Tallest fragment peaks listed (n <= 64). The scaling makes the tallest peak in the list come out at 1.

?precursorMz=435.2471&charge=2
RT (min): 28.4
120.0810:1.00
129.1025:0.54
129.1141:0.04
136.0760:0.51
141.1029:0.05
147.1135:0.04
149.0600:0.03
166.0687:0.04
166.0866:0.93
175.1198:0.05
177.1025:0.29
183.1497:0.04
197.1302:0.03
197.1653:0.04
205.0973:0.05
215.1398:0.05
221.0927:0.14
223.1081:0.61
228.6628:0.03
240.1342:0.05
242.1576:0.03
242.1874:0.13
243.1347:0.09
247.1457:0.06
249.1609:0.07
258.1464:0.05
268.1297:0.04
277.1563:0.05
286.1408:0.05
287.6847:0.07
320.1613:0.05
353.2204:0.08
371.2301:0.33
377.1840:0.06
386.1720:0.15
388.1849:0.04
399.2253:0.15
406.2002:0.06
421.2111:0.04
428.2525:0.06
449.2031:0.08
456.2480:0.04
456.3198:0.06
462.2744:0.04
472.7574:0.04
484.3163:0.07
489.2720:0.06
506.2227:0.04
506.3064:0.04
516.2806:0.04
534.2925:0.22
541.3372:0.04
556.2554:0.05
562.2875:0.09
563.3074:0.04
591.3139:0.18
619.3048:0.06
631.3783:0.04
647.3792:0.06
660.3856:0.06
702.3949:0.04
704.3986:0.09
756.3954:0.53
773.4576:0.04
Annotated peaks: 166.0866 [y1], 223.1081 [y2], 386.1720 [y3], 756.3954 [y6], 242.1874 [b2], 371.2301 [b3], 484.3163 [b4], 647.3792 [b5], 704.3986 [b6], 205.0973 [y2-18], 353.2204 [b3-18], 456.3198 [a4], 215.1398 [internal EI-28], 221.0927 [internal YG], 240.1342 [internal KE-18], 243.1347 [internal EI], 249.1609 [internal IY-28], 258.1464 [internal KE], 277.1563 [internal IY], 388.1849 [internal EIY-18], 406.2002 [internal EIY], 534.2925 [internal KEIY], 120.0810 [imm F], 136.0760 [imm Y]
Proposed sequence: IKEIYGF
Assignment confidence: 90%
PTMs: none
Error: +11.7 ppm
Matched intensity: 65%
Bonds covered: 6 of 6
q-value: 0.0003
Protein: Nickel insertion protein (MMP0269, Q6M0K1)
Protein positions: 398-404
Species: Methanococcus maripaludis

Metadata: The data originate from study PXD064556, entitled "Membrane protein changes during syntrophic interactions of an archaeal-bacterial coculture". Organisms in this study: Nitratidesulfovibrio vulgaris str. Hildenborough and Methanococcus maripaludis S2. Sample details: treatment: monoculture; material: whole cells; medium: CCMA medium, anaerobic, 37 °C; time: stationary phase. The digest was prepared with trypsin. Recorded with HCD fragmentation (instrument: Orbitrap Exploris 480).